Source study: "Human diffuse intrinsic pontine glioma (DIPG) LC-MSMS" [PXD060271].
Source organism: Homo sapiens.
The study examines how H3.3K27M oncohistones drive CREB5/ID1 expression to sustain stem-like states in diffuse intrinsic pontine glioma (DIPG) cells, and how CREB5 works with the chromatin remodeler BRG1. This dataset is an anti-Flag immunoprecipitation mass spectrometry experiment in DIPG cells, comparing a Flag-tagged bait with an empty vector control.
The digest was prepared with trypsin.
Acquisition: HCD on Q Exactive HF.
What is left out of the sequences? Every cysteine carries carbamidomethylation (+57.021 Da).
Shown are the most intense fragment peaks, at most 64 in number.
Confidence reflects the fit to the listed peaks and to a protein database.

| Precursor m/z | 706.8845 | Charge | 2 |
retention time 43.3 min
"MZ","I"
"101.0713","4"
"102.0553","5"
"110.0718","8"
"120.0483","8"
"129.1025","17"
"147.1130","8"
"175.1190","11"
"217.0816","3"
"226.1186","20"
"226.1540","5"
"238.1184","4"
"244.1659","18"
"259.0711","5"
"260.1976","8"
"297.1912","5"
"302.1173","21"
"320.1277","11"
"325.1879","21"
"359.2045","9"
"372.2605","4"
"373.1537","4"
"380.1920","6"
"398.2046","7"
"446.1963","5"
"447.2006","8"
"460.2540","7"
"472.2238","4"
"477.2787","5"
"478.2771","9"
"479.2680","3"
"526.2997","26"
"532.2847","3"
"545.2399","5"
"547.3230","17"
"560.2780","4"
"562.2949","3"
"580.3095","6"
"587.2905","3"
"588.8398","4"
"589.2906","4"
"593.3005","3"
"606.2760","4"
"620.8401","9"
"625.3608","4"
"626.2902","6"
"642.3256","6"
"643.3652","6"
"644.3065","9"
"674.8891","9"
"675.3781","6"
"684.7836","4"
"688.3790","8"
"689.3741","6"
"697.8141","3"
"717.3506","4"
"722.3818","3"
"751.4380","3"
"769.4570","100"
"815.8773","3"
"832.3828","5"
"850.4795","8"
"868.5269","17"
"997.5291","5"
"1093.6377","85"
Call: ATM(ox)PQVPGGSVKPK
Certainty: firm
Modifications: oxidation on M3 | Monoisotopic mass: 1411.7493 Da | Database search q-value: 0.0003 | Observed mass: 1411.754 Da
Annotation:
101.0713: immonium Q
129.1025: y1-H2O
147.1130: y1
226.1186: PQ internal
226.1540: y2-H2O
244.1659: y2
302.1173: b3-H2O
320.1277: b3
325.1879: PQV internal
372.2605: y3
373.1537: M(ox)PQ internal
398.2046: PGGSV internal
472.2238: M(ox)PQV internal
526.2997: PGGSVK internal
545.2399: b5
547.3230: y11²⁺
580.3095: b6-CH4SO
588.8398: y12-CH4SO²⁺
620.8401: y12²⁺
644.3065: b6
769.4570: y8
868.5269: y9
1093.6377: y11